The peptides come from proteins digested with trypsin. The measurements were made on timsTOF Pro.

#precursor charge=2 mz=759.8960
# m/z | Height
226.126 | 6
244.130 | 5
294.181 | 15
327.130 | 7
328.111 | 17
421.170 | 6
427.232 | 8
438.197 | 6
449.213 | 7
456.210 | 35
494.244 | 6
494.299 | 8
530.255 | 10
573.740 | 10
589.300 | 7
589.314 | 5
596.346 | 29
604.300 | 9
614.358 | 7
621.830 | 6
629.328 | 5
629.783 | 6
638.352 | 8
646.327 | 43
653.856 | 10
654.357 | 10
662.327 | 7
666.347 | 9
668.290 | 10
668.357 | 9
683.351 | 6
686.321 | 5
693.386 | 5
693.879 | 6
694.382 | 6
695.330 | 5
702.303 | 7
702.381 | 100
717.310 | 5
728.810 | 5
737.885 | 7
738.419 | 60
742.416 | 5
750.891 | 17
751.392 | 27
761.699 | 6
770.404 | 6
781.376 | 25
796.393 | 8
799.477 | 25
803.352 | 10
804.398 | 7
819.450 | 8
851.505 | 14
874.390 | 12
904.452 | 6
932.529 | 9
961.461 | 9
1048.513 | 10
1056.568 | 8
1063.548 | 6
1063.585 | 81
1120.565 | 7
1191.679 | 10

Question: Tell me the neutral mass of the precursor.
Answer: Neutral mass: 1517.777 Da; formula: (m/z − 1.00728) × 2.

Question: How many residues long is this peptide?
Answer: Residue count: 13.

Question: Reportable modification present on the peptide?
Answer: Yes, it carries deamidation on N6.

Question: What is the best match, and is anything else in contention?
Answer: DPDKPN[Deamidated]IPFSLFK, probability 0.98

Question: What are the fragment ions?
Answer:
y12²⁺ 702.381
y9 1063.585
y6 738.419
b4 456.210
y10²⁺ 596.346
precursor-NH3²⁺ 751.392
b7 781.376
b3 328.111
precursor-H2O²⁺ 750.891
y2 294.181
y7 851.505
y11²⁺+i 654.357
b6 668.290
y10 1191.679
y11²⁺ 653.856
b11-H2O²⁺ 604.300
internal PDKPN[Deamidated]I 666.347
y4 494.299
b4-H2O 438.197
internal DK 244.130
y12-H2O²⁺ 693.386

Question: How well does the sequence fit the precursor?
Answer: Calculated m/z: 759.8956; error: +0.6 ppm.

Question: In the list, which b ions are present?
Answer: b3, b4, b6 and b7.

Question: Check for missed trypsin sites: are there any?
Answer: Zero missed sites.